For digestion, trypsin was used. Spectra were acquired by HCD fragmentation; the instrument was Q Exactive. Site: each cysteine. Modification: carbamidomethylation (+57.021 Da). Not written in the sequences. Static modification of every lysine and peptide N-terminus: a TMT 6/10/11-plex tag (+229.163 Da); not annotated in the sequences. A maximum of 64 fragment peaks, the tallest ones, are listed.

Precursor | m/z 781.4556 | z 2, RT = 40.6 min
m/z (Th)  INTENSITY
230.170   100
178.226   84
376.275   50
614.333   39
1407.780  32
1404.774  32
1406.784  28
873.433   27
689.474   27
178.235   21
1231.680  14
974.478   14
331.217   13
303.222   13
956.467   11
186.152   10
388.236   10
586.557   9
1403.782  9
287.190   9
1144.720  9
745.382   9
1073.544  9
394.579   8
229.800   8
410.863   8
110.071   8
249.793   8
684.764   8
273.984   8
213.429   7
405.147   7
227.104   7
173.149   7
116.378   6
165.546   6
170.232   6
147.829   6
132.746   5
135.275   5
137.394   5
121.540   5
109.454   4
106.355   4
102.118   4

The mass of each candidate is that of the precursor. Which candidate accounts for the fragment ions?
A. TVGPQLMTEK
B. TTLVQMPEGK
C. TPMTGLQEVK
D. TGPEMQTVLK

Chosen: D (TGPEMQTVLK).

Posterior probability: 99%
Annotation: 230.17 = whole tag, 303.22 = a1, 331.22 = b1, 376.28 = y1, 388.24 = b2, 614.33 = b4, 689.47 = y4, 745.38 = b5, 873.43 = b6, 956.47 = b7-18, 974.48 = b7, 1073.54 = b8, 1231.68 = y9